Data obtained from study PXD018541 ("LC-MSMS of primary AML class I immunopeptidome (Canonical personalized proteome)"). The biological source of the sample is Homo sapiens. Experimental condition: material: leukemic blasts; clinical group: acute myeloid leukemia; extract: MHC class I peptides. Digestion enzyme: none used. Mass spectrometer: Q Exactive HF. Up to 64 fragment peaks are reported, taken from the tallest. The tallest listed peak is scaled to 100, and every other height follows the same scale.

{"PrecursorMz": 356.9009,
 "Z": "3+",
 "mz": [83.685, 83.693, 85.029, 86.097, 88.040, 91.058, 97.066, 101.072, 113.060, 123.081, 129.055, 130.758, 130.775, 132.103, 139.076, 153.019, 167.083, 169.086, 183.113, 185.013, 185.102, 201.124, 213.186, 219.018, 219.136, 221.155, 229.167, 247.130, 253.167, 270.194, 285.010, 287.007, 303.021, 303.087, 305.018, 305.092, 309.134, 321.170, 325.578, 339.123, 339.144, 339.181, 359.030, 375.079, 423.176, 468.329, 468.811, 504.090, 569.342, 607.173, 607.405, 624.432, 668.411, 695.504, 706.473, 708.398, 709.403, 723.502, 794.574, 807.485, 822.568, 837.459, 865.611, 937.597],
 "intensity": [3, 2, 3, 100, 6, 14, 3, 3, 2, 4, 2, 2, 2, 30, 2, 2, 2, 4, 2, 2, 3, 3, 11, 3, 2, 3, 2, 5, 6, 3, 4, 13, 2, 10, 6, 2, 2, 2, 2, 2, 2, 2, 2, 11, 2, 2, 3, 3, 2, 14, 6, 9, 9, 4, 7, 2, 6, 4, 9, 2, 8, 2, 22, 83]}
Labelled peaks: 132.103 is y1, 247.130 is y2, 270.194 is b2, 468.329 is b4, 624.432 is b5, 723.502 is b6, 822.568 is b7, 937.597 is b8, 253.167 is b2-17, 607.405 is b5-17, 706.473 is b6-17, 695.504 is a6, 794.574 is a7, 86.097 is immonium L/I, 88.040 is immonium D
Interpretation: LRVVRVVDL
Confidence in the match: 0.99
Modified residues: none
Formula: C48H89N15O12
Theoretical neutral mass: 1067.6815 Da
Mass error: -0.6 ppm
Bonds covered: 6 of 8
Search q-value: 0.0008
From protein: F-box only protein 38 (FBXO38, Q6PIJ6)
Protein positions: 68-76
Order not shown by the fragments: L1-R2